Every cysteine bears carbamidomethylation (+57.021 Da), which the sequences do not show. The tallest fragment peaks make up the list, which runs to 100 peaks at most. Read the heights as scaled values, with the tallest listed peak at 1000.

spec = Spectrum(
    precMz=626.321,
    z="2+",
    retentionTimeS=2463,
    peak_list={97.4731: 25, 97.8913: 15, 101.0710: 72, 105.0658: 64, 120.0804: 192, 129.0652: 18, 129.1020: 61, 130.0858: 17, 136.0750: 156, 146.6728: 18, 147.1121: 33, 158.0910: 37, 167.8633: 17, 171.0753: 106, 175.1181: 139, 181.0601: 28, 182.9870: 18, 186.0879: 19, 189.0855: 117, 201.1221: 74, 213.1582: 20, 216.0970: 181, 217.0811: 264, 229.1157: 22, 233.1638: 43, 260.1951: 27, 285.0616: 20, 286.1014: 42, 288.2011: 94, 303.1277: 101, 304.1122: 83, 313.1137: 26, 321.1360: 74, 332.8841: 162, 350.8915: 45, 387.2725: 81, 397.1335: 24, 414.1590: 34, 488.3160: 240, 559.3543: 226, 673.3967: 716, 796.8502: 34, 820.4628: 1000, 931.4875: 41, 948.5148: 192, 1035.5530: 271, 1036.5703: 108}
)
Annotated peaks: {"y1": 175.1181, "y2": 288.2011, "y3": 387.2725, "y4": 488.3160, "y5": 559.3543, "y6": 673.3967, "y7": 820.4628, "y8": 948.5148, "y9": 1035.5530, "b2": 217.0811, "b3": 304.1122, "y1-NH3": 158.0910, "y8-NH3": 931.4875, "b3-H2O": 286.1014, "b4-H2O": 414.1590, "a2": 189.0855, "int NA": 186.0879, "int TV": 201.1221, "int VL": 213.1582, "int SQ": 216.0970, "imm(Q)": 101.0710, "imm(F)": 120.0804}
Candidate: TDSQFNATVLR
Posterior probability: 0.99
Monoisotopic mass: 1250.6255 Da
Explained intensity: 77%
Bonds covered: 9 of 10
Organism: Paramecium tetraurelia
Measured neutral mass: 1250.627 Da
Residues the ladder does not order: T1-D2

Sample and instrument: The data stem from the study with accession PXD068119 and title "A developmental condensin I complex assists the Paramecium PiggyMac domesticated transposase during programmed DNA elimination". Source species: Paramecium tetraurelia. Proximity-labelled proteins separated in gel; plugs destained, reduced (DTT), alkylated (IAA), trypsin digested, ZipTip desalted; nano-LC C18 98-min gradient on Q Exactive Plus, positive mode, Top20 HCD DDA. Digest: trypsin.